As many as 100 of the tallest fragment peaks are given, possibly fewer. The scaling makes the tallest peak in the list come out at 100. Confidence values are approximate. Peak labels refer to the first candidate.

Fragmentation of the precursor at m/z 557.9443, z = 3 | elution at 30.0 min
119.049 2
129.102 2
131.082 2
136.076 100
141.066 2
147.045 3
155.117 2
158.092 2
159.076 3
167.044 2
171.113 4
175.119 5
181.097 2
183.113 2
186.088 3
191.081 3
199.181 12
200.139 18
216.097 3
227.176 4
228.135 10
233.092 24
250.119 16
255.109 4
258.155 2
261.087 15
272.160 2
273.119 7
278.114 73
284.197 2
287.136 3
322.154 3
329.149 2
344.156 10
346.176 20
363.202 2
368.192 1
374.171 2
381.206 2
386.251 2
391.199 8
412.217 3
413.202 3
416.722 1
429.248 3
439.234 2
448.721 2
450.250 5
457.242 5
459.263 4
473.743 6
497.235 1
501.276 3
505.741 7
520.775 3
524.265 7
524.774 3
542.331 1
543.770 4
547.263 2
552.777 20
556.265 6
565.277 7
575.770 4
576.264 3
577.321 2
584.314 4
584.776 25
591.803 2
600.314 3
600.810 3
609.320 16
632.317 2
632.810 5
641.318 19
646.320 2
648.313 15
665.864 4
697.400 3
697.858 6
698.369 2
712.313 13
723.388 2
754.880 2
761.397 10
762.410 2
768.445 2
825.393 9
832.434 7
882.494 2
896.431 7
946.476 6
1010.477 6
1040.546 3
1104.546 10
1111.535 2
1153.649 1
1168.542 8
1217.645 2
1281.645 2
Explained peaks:
131.082: int(GT-CO)
136.076: Imm-Y
141.066: int(GT-H2O)
158.092: y1-NH3
159.076: int(GT)
171.113: int(LG)
175.119: y1
186.088: int(NA)
199.181: int(IL-CO)
200.139: int(NI-CO)
216.097: int(TN)
227.176: int(IL)
228.135: int(NI)
250.119: a2
255.109: int(GTN-H2O)
258.155: y2-CH4SO
261.087: b2-NH3
272.160: int(LGT)
273.119: int(GTN)
278.114: b2
284.197: int(ILG)
287.136: int(TNA)
322.154: y2
344.156: int(GTNA)
363.202: a3
374.171: b3-NH3
386.251: y3-CH4SO
391.199: b3
413.202: y6(2+)
416.722: y7-CH4SO(2+)
448.721: y7(2+)
450.250: y3
473.743: y8-CH4SO(2+)
501.276: y4-CH4SO
505.741: y8(2+)
524.265: y9-CH4SO(2+)
547.263: y4-H2O
552.777: y10-CH4SO(2+)
556.265: y9(2+)
565.277: y4
575.770: y10-H2O(2+)
576.264: y10-NH3(2+)
584.776: y10(2+)
609.320: y11-CH4SO(2+)
632.317: y11-H2O(2+)
632.810: y11-NH3(2+)
641.318: y11(2+)
648.313: y5-CH4SO
665.864: y12-CH4SO(2+)
697.858: y12(2+)
712.313: y5
754.880: y13(2+)
761.397: y6-CH4SO
825.393: y6
832.434: y7-CH4SO
896.431: y7
946.476: y8-CH4SO
1010.477: y8
1104.546: y10-CH4SO
1168.542: y10
Hits:
1. YNILGTNAIM[Oxidation]DKM[Oxidation]R - secure, 99%
Modified residues: oxidation on M10 and oxidation on M13 | Monoisotopic mass: 1670.8120 Da | Error: -0.6 ppm | Matched intensity: 81% | Measured neutral mass: 1670.811 Da | Order not fixed by the main ion series: none

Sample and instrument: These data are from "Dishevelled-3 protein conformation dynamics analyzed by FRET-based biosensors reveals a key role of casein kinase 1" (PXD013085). The specimen is from Homo sapiens. Recorded for this sample: strain: HEK293; material: immunoprecipitated FLAG-DVL3 gel band from cells; genotype: FLAG-DVL3 overexpression; extract: in-gel trypsin/chymotrypsin digest, unenriched; method: nanoLC-MS/MS DDA HCD, 65 min gradient. Protease for the digest: trypsin. Peptide fragmentation: HCD.